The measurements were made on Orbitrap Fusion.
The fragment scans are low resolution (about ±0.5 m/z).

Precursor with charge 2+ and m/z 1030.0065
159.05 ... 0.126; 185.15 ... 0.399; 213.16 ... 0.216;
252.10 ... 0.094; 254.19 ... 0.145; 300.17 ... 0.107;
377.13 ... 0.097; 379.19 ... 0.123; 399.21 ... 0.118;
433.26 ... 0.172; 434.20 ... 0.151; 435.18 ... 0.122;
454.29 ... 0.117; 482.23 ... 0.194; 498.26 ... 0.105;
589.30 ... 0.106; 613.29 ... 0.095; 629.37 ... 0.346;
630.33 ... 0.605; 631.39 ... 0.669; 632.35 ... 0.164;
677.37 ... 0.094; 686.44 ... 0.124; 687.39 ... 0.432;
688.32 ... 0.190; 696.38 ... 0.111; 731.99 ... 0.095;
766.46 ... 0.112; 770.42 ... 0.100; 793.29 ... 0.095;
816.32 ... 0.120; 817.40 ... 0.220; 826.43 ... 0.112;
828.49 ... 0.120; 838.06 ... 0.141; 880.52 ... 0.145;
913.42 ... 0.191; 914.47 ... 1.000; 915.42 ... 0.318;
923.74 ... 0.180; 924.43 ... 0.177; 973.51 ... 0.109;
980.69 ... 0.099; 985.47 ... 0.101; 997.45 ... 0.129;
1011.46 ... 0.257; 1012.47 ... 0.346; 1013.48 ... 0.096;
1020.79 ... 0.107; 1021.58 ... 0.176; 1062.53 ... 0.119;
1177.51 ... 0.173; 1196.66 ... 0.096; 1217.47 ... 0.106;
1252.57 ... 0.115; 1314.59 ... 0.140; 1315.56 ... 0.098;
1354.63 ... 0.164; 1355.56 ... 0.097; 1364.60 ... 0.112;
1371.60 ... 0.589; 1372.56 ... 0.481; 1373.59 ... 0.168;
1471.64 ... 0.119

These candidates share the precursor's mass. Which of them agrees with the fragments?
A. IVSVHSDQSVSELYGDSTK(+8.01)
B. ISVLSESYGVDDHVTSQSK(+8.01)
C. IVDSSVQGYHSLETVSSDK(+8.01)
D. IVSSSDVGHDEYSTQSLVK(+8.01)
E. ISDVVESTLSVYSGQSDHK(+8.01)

IVSSSDVGHDEYSTQSLVK(+8.01), listed as D. b and y ions matched in the spectrum: 6 for A, 4 for B, 3 for C, 17 for D and 2 for E.

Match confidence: firm
Fragment ions: 254.19 -> y2; 454.29 -> y4; 770.42 -> y7; 1062.53 -> y9; 1177.51 -> y10; 1314.59 -> y11; 1371.60 -> y12; 686.44 -> y12^2; 793.29 -> y14^2; 880.52 -> y16^2; 973.51 -> y18^2; 213.16 -> b2; 300.17 -> b3; 589.30 -> b6; 997.45 -> b10; 1354.63 -> y12-17; 185.15 -> a2; 1020.79 -> precursor-18^2; 1315.56 -> y11 13C; 1355.56 -> y12-17 13C; 1372.56 -> y12 13C